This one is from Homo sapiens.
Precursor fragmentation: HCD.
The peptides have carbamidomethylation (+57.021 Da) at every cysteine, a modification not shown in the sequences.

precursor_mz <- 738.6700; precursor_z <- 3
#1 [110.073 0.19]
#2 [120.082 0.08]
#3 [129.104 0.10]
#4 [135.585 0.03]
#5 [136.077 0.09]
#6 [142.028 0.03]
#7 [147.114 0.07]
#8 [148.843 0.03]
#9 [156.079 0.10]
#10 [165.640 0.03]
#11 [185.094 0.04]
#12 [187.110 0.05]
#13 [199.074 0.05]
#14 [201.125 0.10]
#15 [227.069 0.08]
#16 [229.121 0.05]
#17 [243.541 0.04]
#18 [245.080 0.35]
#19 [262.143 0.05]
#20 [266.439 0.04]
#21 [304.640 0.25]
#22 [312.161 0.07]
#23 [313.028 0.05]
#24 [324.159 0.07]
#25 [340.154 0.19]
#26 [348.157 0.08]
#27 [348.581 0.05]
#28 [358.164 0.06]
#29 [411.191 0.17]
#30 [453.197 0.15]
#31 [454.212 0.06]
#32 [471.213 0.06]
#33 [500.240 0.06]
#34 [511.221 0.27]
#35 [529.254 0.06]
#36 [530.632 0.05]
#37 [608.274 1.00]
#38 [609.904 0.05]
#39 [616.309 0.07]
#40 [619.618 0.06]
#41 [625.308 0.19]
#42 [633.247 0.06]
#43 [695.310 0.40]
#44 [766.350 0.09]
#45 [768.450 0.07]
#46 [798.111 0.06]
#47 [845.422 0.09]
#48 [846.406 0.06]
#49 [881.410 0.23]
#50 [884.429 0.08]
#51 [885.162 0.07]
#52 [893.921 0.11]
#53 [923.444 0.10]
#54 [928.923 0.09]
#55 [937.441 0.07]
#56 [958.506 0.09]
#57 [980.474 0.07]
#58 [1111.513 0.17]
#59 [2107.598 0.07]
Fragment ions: {"156.079": "y(1)", "511.221": "y(4)", "608.274": "y(5)", "304.640": "y(5)^2", "695.310": "y(6)", "348.157": "y(6)^2", "881.410": "y(8)", "980.474": "y(9)", "1111.513": "y(10)", "928.923": "y(16)^2", "619.618": "y(16)^3", "245.080": "b(2)", "358.164": "b(3)", "227.069": "b(2)-H2O", "340.154": "b(3)-H2O", "411.191": "b(4)-H2O", "185.094": "int(SP)", "187.110": "int(VS)", "201.125": "int(DL-CO)", "229.121": "int(DL)", "324.159": "int(PPE)", "110.073": "imm(H)", "136.077": "imm(Y)"}
Best hit: EDLAYM(ox)NHIMVSVSPPEEH
P(correct): 0.90
Other candidates: EDLAYMNHIM(ox)VSVSPPEEH (confidence 0.10)
The peaks do not settle the modification site.
Modifications: oxidation on M6; Monoisotopic mass: 2212.9769 Da; Error: +5.1 ppm; Bond coverage: 9 of 18; Observed mass: 2212.988 Da; Order taken from the database: E1-D2, A4-I9, S12-V13, P16-E18